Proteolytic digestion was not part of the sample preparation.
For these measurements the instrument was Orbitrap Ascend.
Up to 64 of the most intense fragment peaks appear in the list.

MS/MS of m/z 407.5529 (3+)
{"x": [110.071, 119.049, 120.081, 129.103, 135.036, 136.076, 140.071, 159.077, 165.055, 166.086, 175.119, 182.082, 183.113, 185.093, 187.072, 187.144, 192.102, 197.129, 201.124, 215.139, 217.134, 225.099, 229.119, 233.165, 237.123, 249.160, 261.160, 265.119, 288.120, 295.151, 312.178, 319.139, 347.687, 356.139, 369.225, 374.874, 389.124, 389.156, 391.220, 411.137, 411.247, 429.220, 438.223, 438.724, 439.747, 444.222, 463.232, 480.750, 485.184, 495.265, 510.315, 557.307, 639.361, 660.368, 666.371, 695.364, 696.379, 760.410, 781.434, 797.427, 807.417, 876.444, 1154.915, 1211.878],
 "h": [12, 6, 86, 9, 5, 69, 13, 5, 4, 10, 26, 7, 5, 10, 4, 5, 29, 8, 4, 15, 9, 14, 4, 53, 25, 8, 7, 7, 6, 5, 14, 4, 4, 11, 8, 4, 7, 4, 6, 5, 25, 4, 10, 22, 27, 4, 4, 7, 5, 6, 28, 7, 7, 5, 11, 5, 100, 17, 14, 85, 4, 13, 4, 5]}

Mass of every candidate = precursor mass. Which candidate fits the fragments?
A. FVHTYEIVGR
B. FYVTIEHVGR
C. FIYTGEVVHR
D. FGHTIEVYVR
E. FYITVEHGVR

The answer is C. A count of matched b and y ions gives 2 for A, 2 for B, 9 for C, 1 for D and 3 for E.

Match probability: 99%
Labelled peaks:
  110.071 immonium H
  120.081 immonium F
  136.076 immonium Y
  159.077 int TG
  175.119 y1
  187.072 int GE
  201.124 int EV-CO
  229.119 int EV
  233.165 a2
  237.123 int YT-CO
  261.160 b2
  265.119 int YT
  288.120 int TGE
  295.151 y2-NH3
  312.178 y2
  411.247 y3
  480.750 y8^2+
  510.315 y4
  639.361 y5
  696.379 y6
  797.427 y7